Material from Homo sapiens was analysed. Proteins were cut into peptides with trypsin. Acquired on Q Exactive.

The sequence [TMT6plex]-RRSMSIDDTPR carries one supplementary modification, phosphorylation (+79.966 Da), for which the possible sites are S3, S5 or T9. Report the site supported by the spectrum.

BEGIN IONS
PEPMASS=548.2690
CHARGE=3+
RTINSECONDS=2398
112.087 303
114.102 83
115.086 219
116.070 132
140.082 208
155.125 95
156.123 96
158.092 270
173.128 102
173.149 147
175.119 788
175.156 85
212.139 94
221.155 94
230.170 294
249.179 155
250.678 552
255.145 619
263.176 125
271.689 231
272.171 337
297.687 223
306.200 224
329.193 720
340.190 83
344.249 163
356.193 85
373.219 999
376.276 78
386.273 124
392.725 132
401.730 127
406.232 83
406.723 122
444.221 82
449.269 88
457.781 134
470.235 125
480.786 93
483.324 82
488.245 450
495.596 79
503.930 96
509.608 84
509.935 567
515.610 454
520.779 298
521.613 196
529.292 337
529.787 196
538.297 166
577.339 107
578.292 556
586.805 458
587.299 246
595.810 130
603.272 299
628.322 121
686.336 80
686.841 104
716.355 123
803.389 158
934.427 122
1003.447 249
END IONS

Localization to S3 is in line with y(7) at 803.389 and y(8) at 934.427; localization to S5 is not. Localization to S3 is in line with y(3) at 373.219, y(4) at 488.245 and y(5) at 603.272; localization to T9 is not. The site turns out to be S3: [TMT6plex]-RRS[Phospho]MSIDDTPR.

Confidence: 0.99
Peak annotations:
* 112.087 = immonium R-NH3
* 158.092 = y(1)-NH3
* 175.119 = y(1)
* 230.170 = cleaved tag
* 255.145 = y(2)-NH3
* 263.176 = b(2)-NH3(2+)
* 271.689 = b(2)(2+)
* 272.171 = y(2)
* 306.200 = b(3)-H3PO4(2+)
* 356.193 = y(3)-NH3
* 373.219 = y(3)
* 386.273 = b(1)
* 470.235 = y(4)-H2O
* 488.245 = y(4)
* 515.610 = p-H3PO4(3+)
* 529.292 = b(7)-H3PO4(2+)
* 586.805 = b(8)-H3PO4(2+)
* 603.272 = y(5)
* 716.355 = y(6)
* 803.389 = y(7)
* 934.427 = y(8)
* 1003.447 = y(9)-H3PO4